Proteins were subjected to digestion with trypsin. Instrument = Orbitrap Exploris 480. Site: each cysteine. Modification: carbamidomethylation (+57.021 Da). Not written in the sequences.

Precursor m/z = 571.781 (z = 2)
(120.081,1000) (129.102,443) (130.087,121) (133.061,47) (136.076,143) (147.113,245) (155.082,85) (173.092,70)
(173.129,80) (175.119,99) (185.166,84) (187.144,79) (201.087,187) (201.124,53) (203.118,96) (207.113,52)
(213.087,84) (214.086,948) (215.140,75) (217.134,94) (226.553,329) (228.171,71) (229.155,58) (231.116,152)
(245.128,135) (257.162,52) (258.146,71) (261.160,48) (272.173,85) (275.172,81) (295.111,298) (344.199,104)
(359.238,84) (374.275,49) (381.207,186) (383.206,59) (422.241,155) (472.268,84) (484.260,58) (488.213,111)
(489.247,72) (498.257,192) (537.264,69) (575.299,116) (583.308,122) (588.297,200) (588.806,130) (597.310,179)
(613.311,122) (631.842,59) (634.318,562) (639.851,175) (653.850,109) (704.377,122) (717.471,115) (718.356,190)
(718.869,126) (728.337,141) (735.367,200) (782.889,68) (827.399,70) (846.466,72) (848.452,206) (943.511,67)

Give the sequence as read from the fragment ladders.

Precursor neutral mass is 1141.547 Da (m/z 571.781, charge state 2+).

Beginning at water plus a proton (19.018), read the y ions from the C-terminus:
y1 147.113: +128.095 = K
y2 275.172: +128.059 = Q
y3 422.241: +147.069 = F
y4 537.264: +115.023 = D
y5 634.318: +97.054 = P
y6 735.367: +101.049 = T
y7 848.452: +113.085 = L/I
MH+ exceeds the last y ion by 294.10, corresponding to a gap consistent with F + M(+15.99), or M + Y

Partial sequence: <gap 294.10>LTPDFQK. L = Leu or Ile.

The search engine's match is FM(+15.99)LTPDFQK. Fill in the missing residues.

294.10 Da is FM(+15.99), whose residues add up to 294.104.
Calculated mass 1141.548 Da; observed 1141.547 Da.

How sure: 99%
Labelled peaks: 147.11 y1+, 275.17 y2+, 422.24 y3+, 537.26 y4+, 634.32 y5+, 735.37 y6+, 848.45 y7+, 295.11 b2+, 129.10 y1-H2O+, 130.09 y1-NH3+, 257.16 y2-H2O+, 258.15 y2-NH3+, 489.25 y8-H2O++, 344.20 b3-CH4SO+, 488.21 internal-PDFQ, 120.08 immonium F